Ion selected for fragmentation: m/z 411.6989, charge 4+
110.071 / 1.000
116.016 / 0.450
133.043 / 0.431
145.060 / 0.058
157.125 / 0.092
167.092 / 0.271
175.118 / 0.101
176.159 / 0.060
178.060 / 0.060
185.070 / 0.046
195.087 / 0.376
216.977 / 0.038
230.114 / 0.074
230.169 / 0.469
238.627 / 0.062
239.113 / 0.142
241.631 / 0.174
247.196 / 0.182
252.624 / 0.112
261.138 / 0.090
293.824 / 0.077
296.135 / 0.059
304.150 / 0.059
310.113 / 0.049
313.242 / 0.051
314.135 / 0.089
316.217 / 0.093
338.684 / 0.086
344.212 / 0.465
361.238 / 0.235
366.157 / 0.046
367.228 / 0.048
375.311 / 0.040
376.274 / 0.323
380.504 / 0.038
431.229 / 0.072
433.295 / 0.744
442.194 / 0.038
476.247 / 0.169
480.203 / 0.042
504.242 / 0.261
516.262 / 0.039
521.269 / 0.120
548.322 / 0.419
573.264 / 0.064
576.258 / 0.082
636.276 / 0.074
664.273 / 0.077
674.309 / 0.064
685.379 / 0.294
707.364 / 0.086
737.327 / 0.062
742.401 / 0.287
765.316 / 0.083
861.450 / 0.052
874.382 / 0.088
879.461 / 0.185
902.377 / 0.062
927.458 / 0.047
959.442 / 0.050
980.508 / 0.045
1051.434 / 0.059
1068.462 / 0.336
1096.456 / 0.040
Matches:
- [+229.1629]-NC[+57.0215]C[+57.0215]THGHDGK[+229.1629] 99%
Mods: a TMT 6/10/11-plex tag on the N-terminus, carbamidomethylation on C2, carbamidomethylation on C3 and a TMT 6/10/11-plex tag on K10
Monoisotopic mass: 1642.7710 Da
Explained intensity: 71%
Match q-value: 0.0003
Precursor neutral mass: 1642.766 Da
Peaks accounted for: 110.071 imm H | 133.043 imm C(cam) | 167.092 int. HG-CO | 195.087 int. HG | 230.169 cleaved tag | 239.113 int. TH | 293.824 y6^3+ | 296.135 int. THG | 310.113 int. GHD | 316.217 a1 | 344.212 b1 | 366.157 b7^3+ | 376.274 y1 | 431.229 y6-H2O^2+ | 433.295 y2 | 476.247 a2 | 480.203 b6^2+ | 504.242 b2 | 548.322 y3 | 636.276 a3 | 664.273 b3 | 685.379 y4 | 737.327 a4 | 742.401 y5 | 765.316 b4 | 861.450 y6-H2O | 874.382 a5 | 879.461 y6 | 902.377 b5 | 980.508 y7 | 1068.462 a7 | 1096.456 b7

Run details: Sample origin: Nematostella vectensis. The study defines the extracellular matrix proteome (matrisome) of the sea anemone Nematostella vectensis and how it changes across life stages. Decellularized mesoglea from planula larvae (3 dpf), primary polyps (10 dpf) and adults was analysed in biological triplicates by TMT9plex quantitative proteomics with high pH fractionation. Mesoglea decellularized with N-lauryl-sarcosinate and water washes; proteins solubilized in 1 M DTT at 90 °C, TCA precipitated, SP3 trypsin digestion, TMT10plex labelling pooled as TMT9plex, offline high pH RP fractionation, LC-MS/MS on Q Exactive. The proteins had been digested by trypsin. MS used: Q Exactive.